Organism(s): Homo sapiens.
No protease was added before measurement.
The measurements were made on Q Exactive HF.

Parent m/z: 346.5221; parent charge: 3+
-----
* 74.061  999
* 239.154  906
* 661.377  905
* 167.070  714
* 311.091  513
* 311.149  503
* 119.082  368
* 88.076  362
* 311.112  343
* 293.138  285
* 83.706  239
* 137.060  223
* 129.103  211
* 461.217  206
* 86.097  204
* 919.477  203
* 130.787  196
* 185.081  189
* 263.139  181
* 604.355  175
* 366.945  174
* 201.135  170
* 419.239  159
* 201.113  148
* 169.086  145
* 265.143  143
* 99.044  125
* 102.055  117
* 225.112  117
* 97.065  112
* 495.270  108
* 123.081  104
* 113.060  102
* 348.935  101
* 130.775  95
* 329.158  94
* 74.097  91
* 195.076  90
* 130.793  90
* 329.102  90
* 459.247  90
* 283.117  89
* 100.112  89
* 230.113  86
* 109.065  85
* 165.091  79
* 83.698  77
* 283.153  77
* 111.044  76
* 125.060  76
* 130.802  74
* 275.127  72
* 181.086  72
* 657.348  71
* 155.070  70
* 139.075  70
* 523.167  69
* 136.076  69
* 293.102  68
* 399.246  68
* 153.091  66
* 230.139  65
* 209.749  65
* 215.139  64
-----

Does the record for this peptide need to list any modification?
No modifications to list.

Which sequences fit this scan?
TQFGGKRPF [99%]

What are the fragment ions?
a1 at 74.061, b2 at 230.113, y2 at 263.139, internal GGKR at 399.246, y3 at 419.239, y5 at 604.355, y6 at 661.377, y8-NH3 at 919.477

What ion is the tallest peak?
You are looking at a1 at m/z 74.061, which corresponds to the first residue (T), charge 1+, minus CO.

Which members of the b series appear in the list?
b2.

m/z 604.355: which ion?
m/z 604.355 is labelled y5, which refers to the last 5 residues (GKRPF), charge 1+.